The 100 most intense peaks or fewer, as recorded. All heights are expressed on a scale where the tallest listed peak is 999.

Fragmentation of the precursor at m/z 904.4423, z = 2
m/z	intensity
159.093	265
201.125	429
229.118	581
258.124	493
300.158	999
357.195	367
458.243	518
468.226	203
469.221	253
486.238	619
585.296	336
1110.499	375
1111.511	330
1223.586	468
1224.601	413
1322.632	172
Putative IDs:
1) EVAWVIFDEIHYMR [very likely, 90%]
Protein's organism: Homo sapiens
Labelled peaks: 469.221 [y3 +YMR]; 1110.499 [y8]; 1223.586 [y9 +I]; 1322.632 [y10 +V]; 229.118 [b2 +EV]; 300.158 [b3 +A]; 486.238 [b4 +W]; 585.296 [b5 +V]; 468.226 [b4-H2O]; 201.125 [a2]; 258.124 [internal-AW]; 159.093 [immonium W]; 1111.511 [y8 M+1]

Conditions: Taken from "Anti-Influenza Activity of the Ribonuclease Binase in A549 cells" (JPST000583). Sample species: Homo sapiens. Shotgun proteomics, LC-MS/MS on a maXis instrument. The proteins had been digested by trypsin. The mass spectrometer used for acquisition was maXis.